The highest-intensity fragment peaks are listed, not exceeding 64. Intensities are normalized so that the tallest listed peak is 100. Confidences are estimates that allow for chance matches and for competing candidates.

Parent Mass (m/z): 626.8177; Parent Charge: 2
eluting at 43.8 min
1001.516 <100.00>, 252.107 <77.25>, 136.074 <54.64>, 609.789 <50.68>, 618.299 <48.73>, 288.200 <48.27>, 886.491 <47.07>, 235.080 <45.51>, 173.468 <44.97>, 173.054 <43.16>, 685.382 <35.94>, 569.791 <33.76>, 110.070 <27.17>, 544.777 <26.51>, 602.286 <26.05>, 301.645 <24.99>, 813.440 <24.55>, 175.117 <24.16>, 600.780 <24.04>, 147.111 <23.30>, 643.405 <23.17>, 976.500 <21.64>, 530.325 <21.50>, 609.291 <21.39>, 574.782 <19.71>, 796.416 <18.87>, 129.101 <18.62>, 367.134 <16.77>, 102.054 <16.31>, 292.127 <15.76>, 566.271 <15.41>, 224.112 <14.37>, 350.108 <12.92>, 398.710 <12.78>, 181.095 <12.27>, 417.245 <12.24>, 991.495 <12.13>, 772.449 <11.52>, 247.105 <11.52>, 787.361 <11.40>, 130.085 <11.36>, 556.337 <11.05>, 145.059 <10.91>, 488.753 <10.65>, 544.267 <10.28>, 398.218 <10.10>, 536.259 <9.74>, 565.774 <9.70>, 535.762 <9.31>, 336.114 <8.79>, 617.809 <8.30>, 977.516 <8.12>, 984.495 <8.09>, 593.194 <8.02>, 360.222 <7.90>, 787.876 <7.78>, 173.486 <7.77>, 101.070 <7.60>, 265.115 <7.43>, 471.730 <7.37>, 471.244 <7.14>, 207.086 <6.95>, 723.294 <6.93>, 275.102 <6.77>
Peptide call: NHDNEIIELR 99%
Elemental formula: C52H85N17O19
Error: +0.1 ppm
Explained intensity: 45%
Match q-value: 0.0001
Protein: Type I cytoskeletal 18 (ROHU_030168, A0A498L7I0)
Precursor neutral mass: 1251.621 Da
Identified fragments:
175.117,y1 +R
288.200,y2 +L
417.245,y3 +E
530.325,y4 +I
643.405,y5 +I
772.449,y6 +E
886.491,y7 +N
1001.516,y8 +D
569.791,y9^2 +H
252.107,b2 +NH
367.134,b3 +D
723.294,b6 +NEI
984.495,y8-NH3
235.080,b2-NH3
350.108,b3-NH3
593.194,b5-NH3
224.112,a2
617.809,p-H2O^2
618.299,p-NH3^2
102.054,imm E
110.070,imm H

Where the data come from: The sample material stems from Labeo rohita. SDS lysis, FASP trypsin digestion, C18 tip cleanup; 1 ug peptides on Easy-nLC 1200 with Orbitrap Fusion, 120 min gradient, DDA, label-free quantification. Conditions of this sample: material: intestine tissue; treatment: vehicle (PBS injection); time: 48 hours post infection. Enzyme used for proteolysis: trypsin. MS2 spectra: HCD, acquired on Orbitrap Fusion.